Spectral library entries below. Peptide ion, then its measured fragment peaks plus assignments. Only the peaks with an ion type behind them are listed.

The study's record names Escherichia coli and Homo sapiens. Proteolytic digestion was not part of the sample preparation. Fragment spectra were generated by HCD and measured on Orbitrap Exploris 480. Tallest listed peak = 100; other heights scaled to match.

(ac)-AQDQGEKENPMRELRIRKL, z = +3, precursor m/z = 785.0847
779.414 / 100 (precursor-NH3^3)
666.375 / 60 (y16^3)
935.029 / 22 (y15^2)
399.787 / 20 (y6^2)
1056.573 / 18 (y17^2)
713.426 / 13 (y11^2)
242.114 / 11 (b2)
841.995 / 11 (y13^2)
926.513 / 10 (y15-NH3^2)
1048.054 / 10 (y17-NH3^2)
999.061 / 10 (y16^2)
114.055 / 9 (b1)
244.092 / 8 (internal QD)
357.140 / 8 (b3)
990.546 / 6 (y16-NH3^2)
777.955 / 5 (y12^2)
928.389 / 5 (b8)
1555.689 / 4 (b13)
906.503 / 4 (y14^2)
833.490 / 4 (y13-NH3^2)
769.436 / 4 (y12-NH3^2)
656.412 / 4 (y10^2)
542.223 / 3 (b5)
1047.534 / 3 (b17^2)
704.907 / 3 (y11-NH3^2)
Probability correct: 0.99